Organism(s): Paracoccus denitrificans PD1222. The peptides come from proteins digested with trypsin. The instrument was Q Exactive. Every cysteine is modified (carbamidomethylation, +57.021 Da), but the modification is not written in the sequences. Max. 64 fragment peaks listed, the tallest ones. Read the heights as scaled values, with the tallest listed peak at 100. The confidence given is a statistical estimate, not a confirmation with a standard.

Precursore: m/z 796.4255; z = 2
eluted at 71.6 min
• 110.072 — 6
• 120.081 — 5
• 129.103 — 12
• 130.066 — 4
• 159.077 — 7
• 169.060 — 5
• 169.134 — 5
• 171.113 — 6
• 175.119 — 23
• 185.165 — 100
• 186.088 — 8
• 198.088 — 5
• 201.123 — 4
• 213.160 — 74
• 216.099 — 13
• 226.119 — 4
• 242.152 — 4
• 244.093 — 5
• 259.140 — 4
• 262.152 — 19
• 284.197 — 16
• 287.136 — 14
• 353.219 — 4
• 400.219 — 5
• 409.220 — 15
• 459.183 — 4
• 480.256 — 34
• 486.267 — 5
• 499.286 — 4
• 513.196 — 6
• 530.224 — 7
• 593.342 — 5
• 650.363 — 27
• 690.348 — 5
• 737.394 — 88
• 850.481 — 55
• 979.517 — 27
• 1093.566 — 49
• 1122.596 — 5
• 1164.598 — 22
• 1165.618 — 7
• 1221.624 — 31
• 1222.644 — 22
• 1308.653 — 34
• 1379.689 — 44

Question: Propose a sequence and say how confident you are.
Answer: {"LVASGANEISGIAFSR": 0.99}

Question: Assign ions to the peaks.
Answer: 120.081 [immonium F], 159.077 [int AS], 171.113 [int VA], 175.119 [y1], 185.165 [a2], 186.088 [int AN], 198.088 [int ASG-H2O], 201.123 [int IS], 213.160 [b2], 216.099 [int ASG], 242.152 [int GIA], 244.093 [int NE], 262.152 [y2], 284.197 [b3], 287.136 [int ASGA], 353.219 [b4-H2O], 409.220 [y3], 480.256 [y4], 499.286 [b6], 593.342 [y5], 650.363 [y6], 690.348 [y14++], 737.394 [y7], 850.481 [y8], 979.517 [y9], 1093.566 [y10], 1164.598 [y11], 1165.618 [b13-H2O], 1221.624 [y12], 1308.653 [y13], 1379.689 [y14]

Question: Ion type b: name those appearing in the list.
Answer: b2, b3 and b6.

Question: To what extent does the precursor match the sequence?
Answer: m/z (calc) = 796.4256; error = -0.1 ppm.